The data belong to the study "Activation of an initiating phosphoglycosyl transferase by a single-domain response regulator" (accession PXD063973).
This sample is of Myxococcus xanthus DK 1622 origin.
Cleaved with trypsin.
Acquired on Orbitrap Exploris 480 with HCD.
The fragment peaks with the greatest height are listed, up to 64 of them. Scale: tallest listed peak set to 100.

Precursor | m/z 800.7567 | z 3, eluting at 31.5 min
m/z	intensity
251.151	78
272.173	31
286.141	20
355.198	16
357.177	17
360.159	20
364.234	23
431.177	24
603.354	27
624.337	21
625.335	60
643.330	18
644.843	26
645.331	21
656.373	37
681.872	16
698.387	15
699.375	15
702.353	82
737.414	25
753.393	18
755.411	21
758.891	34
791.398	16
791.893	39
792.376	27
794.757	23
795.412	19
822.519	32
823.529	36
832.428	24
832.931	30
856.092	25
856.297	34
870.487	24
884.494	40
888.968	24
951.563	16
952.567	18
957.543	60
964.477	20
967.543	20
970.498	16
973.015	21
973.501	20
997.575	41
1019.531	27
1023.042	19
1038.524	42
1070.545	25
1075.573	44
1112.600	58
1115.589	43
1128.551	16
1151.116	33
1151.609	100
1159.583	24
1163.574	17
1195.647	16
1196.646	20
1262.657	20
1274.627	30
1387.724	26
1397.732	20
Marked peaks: y6 (624.337) | y7 +L (737.414) | y8 +F (884.494) | y9 +L (997.575) | y10 +D (1112.600) | y11^2 +H (625.335) | y12^2 +I (681.872) | y17^2 (973.015) | y20^2 +DAV (1115.589) | y21^2 +A (1151.116) | b3 +VAD (286.141) | b4 +A (357.177) | b10 (1038.524) | b11 +I (1151.609) | b12^2 +H (644.843) | b13^2 +D (702.353) | b14^2 +L (758.891) | b15^2 +F (832.428) | b16^2 +L (888.968) | b17^2 +Y (970.498) | parent-H2O^3 (794.757) | int(IH) (251.151) | b15^2 iso1 (832.931)
Possible sequences:
- VADAVARPEEIHDLFLYASGVK	high
Modified residues: none | Elemental formula: C109H170N28O33 | Error: -0.1 ppm | Cleavages seen: 13 of 21 | Species: Myxococcus xanthus